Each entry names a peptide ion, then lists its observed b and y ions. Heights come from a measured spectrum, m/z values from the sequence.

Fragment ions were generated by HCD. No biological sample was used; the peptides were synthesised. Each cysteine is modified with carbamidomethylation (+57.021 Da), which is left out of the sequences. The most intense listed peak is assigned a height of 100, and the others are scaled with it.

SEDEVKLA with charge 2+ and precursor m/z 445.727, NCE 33
203.139|13 "y_2+"
217.082|100 "b_2+"
331.234|67 "y_3+"
332.109|21 "b_3+"
430.302|24 "y_4+"
461.151|16 "b_4+"
559.345|9 "y_5+"
560.220|6 "b_5+"
674.372|49 "y_6+"
801.399|4 "b_7+"
803.415|4 "y_7+"

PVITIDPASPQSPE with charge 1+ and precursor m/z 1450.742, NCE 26
197.128|3 "b_2+"
245.113|1 "y_2+"
310.213|7 "b_3+"
332.145|4 "y_3+"
411.260|9 "b_4+"
524.344|7 "b_5+"
557.257|46 "y_5+"
639.371|39 "b_6+"
644.289|20 "y_6+"
736.424|2 "b_7+"
807.461|23 "b_8+"
812.378|100 "y_8+"
894.493|83 "b_9+"
927.405|28 "y_9+"
991.546|2 "b_10+"
1040.490|4 "y_10+"
1119.604|17 "b_11+"
1141.537|6 "y_11+"
1206.636|45 "b_12+"
1254.621|4 "y_12+"
1303.689|1 "b_13+"

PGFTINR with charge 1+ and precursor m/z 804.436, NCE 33
155.081|21 "b_2+"
175.119|100 "y_1+"
289.162|22 "y_2+"
302.150|50 "b_3+"
403.198|84 "b_4+"
503.294|13 "y_4+"
516.282|28 "b_5+"
630.325|19 "b_6+"

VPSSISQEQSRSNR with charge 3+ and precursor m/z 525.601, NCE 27
197.128|11 "b_2+"
502.747|2 "y_8++"
546.263|28 "y_9++"
602.805|11 "y_10++"
646.321|28 "y_11++"
689.837|100 "y_12++"
738.363|50 "y_13++"

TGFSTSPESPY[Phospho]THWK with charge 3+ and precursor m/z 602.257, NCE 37
147.113|14 "y_1+"
159.076|34 "b_2+"
306.145|14 "b_3+"
333.192|31 "y_2+"
393.177|5 "b_4+"
456.194|56 "y_6++"
470.251|24 "y_3+"
499.710|17 "y_7++"
564.232|2 "y_8++"
571.299|19 "y_4+"
581.257|5 "b_6+"
612.758|41 "y_9++"
656.274|7 "y_10++"
814.328|18 "y_5+"
911.381|100 "y_6+"
998.413|78 "y_7+"
1127.456|10 "y_8+"
1224.509|28 "y_9+"
1311.541|5 "y_10+"